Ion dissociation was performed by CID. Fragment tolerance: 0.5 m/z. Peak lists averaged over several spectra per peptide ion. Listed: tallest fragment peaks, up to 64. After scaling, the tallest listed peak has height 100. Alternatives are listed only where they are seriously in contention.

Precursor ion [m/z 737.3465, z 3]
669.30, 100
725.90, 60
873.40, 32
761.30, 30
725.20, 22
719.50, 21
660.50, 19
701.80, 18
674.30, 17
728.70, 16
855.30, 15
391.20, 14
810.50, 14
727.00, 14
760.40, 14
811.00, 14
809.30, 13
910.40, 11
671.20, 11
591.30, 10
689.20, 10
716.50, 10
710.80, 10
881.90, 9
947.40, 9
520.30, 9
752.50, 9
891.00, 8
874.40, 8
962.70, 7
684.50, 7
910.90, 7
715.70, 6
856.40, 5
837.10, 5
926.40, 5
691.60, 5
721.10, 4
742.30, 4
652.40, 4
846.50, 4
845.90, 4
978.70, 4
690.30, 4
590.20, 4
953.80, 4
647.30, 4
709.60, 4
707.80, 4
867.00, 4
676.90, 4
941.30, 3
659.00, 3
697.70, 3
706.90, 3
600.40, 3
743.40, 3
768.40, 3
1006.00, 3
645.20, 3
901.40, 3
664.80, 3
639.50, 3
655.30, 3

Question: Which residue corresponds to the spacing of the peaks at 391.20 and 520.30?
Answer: Peak-to-peak difference 129.10; matches glutamate (E), residue mass 129.04.

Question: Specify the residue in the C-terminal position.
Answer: Arginine (R).

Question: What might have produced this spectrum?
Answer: LSSAAC[+57.0215]VALPTC[+57.0215]GLAM[+15.9949]AESER, 0.99

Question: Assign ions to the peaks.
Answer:
m/z 391.20: y3
m/z 520.30: y4
m/z 590.20: b6
m/z 591.30: y5
m/z 669.30: y12²⁺
m/z 689.20: b7
m/z 690.30: b7+i
m/z 701.80: b14²⁺
m/z 725.90: y13²⁺
m/z 742.30: b8-H2O
m/z 752.50: y14-H2O²⁺
m/z 760.40: b8
m/z 761.30: y14²⁺
m/z 809.30: y7
m/z 810.50: b16²⁺
m/z 811.00: y15²⁺
m/z 845.90: b17²⁺
m/z 873.40: b9
m/z 874.40: b9+i
m/z 881.90: y16-H2O²⁺
m/z 891.00: y16²⁺
m/z 910.40: b18²⁺
m/z 926.40: y17²⁺

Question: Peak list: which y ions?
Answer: y3, y4, y5, y7, y12, y13, y14, y15, y16 and y17.

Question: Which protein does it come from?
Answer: Sulfite reductase [NADPH] subunit beta (sir1, Q1K9C2), residues 1323 to 1343.

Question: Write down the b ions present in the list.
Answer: b6, b7, b8, b9, b14, b16, b17 and b18.